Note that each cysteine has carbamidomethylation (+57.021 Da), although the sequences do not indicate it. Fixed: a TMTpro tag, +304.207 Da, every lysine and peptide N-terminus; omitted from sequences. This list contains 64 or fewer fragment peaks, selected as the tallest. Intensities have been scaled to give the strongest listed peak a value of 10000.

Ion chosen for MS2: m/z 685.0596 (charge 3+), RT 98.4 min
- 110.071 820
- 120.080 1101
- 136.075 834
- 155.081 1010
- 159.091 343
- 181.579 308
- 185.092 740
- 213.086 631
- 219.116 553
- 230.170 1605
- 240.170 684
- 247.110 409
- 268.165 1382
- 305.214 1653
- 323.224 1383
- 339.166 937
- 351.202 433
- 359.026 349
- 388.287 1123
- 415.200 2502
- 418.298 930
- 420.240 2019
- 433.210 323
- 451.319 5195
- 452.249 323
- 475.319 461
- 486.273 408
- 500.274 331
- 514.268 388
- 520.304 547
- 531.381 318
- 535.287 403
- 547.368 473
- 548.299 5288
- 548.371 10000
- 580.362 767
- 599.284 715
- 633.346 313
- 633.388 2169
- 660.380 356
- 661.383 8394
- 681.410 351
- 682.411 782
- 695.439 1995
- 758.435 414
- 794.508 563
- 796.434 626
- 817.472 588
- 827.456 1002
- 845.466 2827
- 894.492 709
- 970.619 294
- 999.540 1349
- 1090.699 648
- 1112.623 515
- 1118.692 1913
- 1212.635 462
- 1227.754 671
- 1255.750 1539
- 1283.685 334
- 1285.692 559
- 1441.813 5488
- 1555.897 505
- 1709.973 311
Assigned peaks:
548.37 → y(2)
661.38 → b(3)
548.30 → b(2)
451.32 → y(1)
845.47 → b(5)
415.20 → internal PGLM[Oxidation]
633.39 → a(3)
420.24 → b(1)
695.44 → y(3)
305.21 → cleaved tag
268.17 → internal PGL
999.54 → b(7)
120.08 → immonium F
155.08 → internal PG
827.46 → b(5)-H2O
339.17 → internal PSPG
185.09 → internal PS
599.28 → internal PSPGLM[Oxidation]
817.47 → y(12)(2+)
794.51 → y(4)
219.12 → internal M[Oxidation]V-CO
520.30 → a(2)
1112.62 → b(8)
758.44 → b(4)
247.11 → internal M[Oxidation]V
514.27 → internal PGLM[Oxidation]V
452.25 → internal PSPGL
Likeliest peptide: DQIPSPGLM[Oxidation]VFPK [very strong, 99%]
PTMs: oxidation on M9
Monoisotopic mass: 2052.1575 Da
Mass error: -0.2 ppm
Bond coverage: 11 of 12
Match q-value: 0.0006
Protein: Sodium/potassium-transporting ATPase subunit beta-3 (Atp1b3, P97370)
Protein positions: 74-86
Organism: Mus musculus
Stretches of unproven order: P6-G7

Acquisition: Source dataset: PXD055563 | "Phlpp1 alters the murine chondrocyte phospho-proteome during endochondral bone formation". The sample was obtained from Mus musculus. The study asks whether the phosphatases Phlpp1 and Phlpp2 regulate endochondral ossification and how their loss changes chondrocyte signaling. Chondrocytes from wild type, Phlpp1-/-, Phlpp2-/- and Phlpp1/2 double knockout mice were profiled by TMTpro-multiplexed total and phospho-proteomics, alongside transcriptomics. Conditions of this sample: material: chondrocytes; extract: total protein (unenriched); fraction: 11. The sample was digested using trypsin. MS instrument: Orbitrap Fusion Lumos.